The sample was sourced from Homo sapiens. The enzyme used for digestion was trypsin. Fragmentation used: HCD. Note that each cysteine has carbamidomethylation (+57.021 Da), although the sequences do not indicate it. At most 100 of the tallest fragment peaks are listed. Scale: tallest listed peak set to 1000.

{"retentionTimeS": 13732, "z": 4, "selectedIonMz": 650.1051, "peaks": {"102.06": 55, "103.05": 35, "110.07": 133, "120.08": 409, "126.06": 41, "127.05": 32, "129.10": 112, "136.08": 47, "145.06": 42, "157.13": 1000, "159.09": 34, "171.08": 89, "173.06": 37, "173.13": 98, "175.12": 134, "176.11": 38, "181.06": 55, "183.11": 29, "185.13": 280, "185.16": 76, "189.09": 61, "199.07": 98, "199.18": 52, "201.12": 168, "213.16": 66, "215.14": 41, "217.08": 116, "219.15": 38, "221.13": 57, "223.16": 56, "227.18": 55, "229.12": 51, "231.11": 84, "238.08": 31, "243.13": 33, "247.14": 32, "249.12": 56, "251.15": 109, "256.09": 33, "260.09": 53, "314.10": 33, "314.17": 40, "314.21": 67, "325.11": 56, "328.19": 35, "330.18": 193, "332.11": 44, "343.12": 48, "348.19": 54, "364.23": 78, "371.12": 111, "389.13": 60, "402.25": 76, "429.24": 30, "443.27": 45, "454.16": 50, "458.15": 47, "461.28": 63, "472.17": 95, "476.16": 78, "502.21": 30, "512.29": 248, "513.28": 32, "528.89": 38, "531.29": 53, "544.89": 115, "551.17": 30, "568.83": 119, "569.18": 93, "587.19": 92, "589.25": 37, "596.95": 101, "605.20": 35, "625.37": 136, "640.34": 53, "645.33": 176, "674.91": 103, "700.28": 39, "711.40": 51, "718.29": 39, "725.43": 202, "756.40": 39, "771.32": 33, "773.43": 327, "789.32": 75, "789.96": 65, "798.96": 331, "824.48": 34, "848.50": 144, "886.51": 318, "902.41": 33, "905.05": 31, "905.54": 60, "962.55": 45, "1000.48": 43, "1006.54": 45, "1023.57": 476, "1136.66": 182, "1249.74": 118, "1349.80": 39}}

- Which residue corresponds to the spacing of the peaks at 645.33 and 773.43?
  It works out to 128.10, which fits lysine (K) (residue mass 128.09).

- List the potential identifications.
  AIESGDTDLVFTVLLHLKNELNR 0.99

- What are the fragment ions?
  175.12 (y1); 402.25 (y3); 531.29 (y4); 645.33 (y5); 773.43 (y6); 886.51 (y7); 1023.57 (y8); 512.29 (y8^2+); 1136.66 (y9); 568.83 (y9^2+); 1249.74 (y10); 625.37 (y10^2+); 674.91 (y11^2+); 725.43 (y12^2+); 798.96 (y13^2+); 848.50 (y14^2+); 905.05 (y15^2+); 962.55 (y16^2+); 185.13 (b2); 314.17 (b3); 789.32 (b8); 902.41 (b9); 756.40 (y6-17); 1006.54 (y8-17); 789.96 (y13-18^2+); 771.32 (b8-18); 157.13 (a2); 127.05 (internal-SG-18); 145.06 (internal-SG); 173.06 (internal-GD); 173.13 (internal-TV-28); 183.11 (internal-TV-18); 185.16 (internal-LV-28); 189.09 (internal-ES-28); 199.07 (internal-ES-18); 199.18 (internal-LL-28); 201.12 (internal-TV); 213.16 (internal-LV); 215.14 (internal-IE-28); 217.08 (internal-ES); 219.15 (internal-VF-28); 221.13 (internal-FT-28); 223.16 (internal-LH-28); 227.18 (internal-LL); 229.12 (internal-DL); 231.11 (internal-FT-18); 243.13 (internal-IE); 247.14 (internal-VF); 249.12 (internal-FT); 251.15 (internal-LH); 260.09 (internal-SGD); 314.10 (internal-DTD-18); 314.21 (internal-TVL); 328.19 (internal-DLV); 330.18 (internal-VFT-18); 332.11 (internal-DTD); 348.19 (internal-VFT); 364.23 (internal-LLH); 389.13 (internal-ESGD); 461.28 (internal-LVFT); 102.06 (immonium E); 110.07 (immonium H); 120.08 (immonium F); 905.54 (y15^2+ M+1)

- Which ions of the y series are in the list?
  y1, y3, y4, y5, y6, y7, y8, y9, y10, y11, y12, y13, y14, y15 and y16.

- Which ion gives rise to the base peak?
  mz=157.13; ion=a2; description=the first 2 residues (AI), charge 1+, minus CO

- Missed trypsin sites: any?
  1, located after K18.